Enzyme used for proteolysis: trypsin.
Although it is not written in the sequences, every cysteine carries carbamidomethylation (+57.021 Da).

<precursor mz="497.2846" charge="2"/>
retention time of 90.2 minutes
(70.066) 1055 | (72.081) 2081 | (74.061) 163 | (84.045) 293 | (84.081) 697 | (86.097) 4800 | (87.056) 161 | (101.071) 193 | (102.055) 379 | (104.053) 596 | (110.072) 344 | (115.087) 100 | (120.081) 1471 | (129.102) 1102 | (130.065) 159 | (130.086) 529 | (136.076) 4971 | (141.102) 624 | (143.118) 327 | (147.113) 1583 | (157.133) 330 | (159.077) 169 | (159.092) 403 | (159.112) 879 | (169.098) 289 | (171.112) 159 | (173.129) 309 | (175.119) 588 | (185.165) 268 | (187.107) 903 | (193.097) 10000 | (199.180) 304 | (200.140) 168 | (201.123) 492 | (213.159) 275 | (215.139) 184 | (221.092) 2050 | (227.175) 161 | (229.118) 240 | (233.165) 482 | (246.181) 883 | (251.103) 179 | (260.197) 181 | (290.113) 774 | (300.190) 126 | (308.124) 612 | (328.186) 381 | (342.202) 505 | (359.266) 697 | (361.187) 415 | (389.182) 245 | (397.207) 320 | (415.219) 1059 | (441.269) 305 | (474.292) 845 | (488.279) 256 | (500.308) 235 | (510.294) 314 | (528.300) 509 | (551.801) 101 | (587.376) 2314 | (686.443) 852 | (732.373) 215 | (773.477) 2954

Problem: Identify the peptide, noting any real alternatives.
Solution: {"GYSVLDIVK": 0.99}

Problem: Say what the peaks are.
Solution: 72.081 immonium V, 84.081 immonium K-17, 86.097 immonium L/I, 129.102 y1-18, 130.086 y1-17, 136.076 immonium Y, 147.113 y1, 159.112 internal SV-28, 169.098 internal SV-18, 185.165 internal VL-28, 187.107 internal SV, 193.097 a2, 201.123 internal LD-28, 213.159 internal VL, 221.092 b2, 229.118 internal LD, 246.181 y2, 251.103 internal YS, 290.113 b3-18, 300.190 internal SVL, 308.124 b3, 328.186 internal VLD, 342.202 internal LDI, 359.266 y3, 389.182 b4-18, 415.219 internal SVLD, 441.269 internal VLDI, 474.292 y4, 488.279 precursor-18^2, 587.376 y5, 686.443 y6, 773.477 y7

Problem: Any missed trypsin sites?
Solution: No missed sites.

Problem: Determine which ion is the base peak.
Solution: That peak, m/z 193.097, is a2: the first 2 residues (GY), charge 1+, minus CO.